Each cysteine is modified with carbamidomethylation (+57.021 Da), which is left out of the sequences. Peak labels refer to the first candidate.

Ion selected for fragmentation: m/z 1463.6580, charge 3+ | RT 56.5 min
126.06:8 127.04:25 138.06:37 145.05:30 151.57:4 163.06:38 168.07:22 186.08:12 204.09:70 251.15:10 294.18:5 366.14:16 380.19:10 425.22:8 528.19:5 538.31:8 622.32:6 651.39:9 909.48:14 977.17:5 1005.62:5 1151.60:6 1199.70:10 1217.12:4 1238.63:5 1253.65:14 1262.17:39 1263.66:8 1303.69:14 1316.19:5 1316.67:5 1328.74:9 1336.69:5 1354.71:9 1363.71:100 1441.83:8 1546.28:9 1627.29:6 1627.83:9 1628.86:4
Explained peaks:
1363.71: Y1^2+
204.09: HexNAc oxonium
1262.17: Y0^2+
138.06: HexNAc fragment oxonium
168.07: HexNAc-2H2O oxonium
366.14: HexHexNAc oxonium
909.48: Y1^3+
186.08: HexNAc-H2O oxonium
380.19: b3
1199.70: y10
251.15: b2
1546.28: Y3^2+
1328.74: y11
651.39: y5
1441.83: y12
425.22: y3
538.31: y4
622.32: b5
1627.29: Y4^2+
977.17: Y2^3+
528.19: Hex2HexNAc oxonium
1005.62: y8
294.18: y2
Candidate peptides:
* LHELEN(+1864.63)CSVIEGHLQILLMFK via the M+1 peak - 90%
Modified residues: an N-glycan of composition HexNAc2Hex9 on N6; Molecular formula: C183H299N31O87S2; Calculated mass: 4386.9367 Da; Explained intensity: 69%; Backbone bonds with an ion: 11 of 20; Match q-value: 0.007; Observed mass: 4387.952 Da (M+1 peak)

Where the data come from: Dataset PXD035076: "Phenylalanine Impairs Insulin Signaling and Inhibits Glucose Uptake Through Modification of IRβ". The origin of the sample is Homo sapiens. FLAG-tagged insulin receptor expressed in HepG2 cells, anti-FLAG magnetic bead pulldown, on-bead trypsin digestion; data-dependent LC-MS/MS on Orbitrap Fusion Lumos with HCD, compared against synthetic standard peptides. Conditions of this sample: strain: HepG2; material: cells; genotype: ectopic expression of FLAG-tagged insulin receptor; extract: anti-FLAG immunoprecipitation of insulin receptor, on-bead trypsin digest. Proteins were subjected to digestion with trypsin. The instrument was Orbitrap Fusion Lumos, and the fragmentation method was HCD.